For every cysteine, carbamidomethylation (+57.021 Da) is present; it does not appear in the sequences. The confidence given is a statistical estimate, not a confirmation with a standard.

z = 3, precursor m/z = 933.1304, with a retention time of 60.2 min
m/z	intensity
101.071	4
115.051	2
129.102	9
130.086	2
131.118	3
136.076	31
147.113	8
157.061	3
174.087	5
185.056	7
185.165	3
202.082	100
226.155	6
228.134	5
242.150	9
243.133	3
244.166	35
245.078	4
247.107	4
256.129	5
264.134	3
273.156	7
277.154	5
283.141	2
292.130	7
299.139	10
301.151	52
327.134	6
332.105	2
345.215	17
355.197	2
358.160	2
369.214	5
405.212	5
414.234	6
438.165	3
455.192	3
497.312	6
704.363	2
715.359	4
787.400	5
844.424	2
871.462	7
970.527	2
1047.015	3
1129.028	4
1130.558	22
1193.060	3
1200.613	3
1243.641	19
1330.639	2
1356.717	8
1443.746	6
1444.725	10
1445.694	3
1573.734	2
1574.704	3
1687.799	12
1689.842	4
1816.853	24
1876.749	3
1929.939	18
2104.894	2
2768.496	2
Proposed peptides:
1. SNVLQYYLEDESIICVRPSGTEPK, 99%
Mods: only the fixed ones
Theoretical neutral mass: 2796.3640 Da
Mass error: +1.9 ppm
Intensity explained: 82%
Bond coverage: 16 of 23
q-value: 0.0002
Protein: Phosphohexose mutase (TPE_2214, S6A1H9)
Precursor neutral mass: 2796.369 Da
Order not shown by the fragments: S1-N2, Q5-Y6, D10-E11, P18-E22
Fragment ions:
imm(Q)	101.071
y_1-H2O	129.102
y_1-NH3	130.086
imm(Y)	136.076
y_1	147.113
a_2	174.087
b_2-NH3	185.056
b_2	202.082
y_2-H2O	226.155
LQ internal	242.150
LE internal	243.133
y_2	244.166
ED internal	245.078
QY-CO internal	264.134
a_3	273.156
YL internal	277.154
b_3-H2O	283.141
QY internal	292.130
YY-CO internal	299.139
b_3	301.151
YY internal	327.134
DES internal	332.105
y_3-H2O	355.197
LED internal	358.160
LQY internal	405.212
b_4	414.234
QYY internal	455.192
y_7	715.359
y_15(2+)	844.424
y_8	871.462
y_9	970.527
y_18(2+)	1047.015
y_10	1130.558
y_11	1243.641
y_12	1356.717
y_13	1443.746
y_15	1687.799
y_16	1816.853
y_17	1929.939

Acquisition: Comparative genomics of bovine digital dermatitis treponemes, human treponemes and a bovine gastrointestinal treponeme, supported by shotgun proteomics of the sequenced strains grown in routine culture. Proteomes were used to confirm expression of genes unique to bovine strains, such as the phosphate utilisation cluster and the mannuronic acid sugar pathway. Sample details: organism: Treponema pedis; material: cell pellet. Protease used: trypsin. What were the spectra measured on? Q Exactive.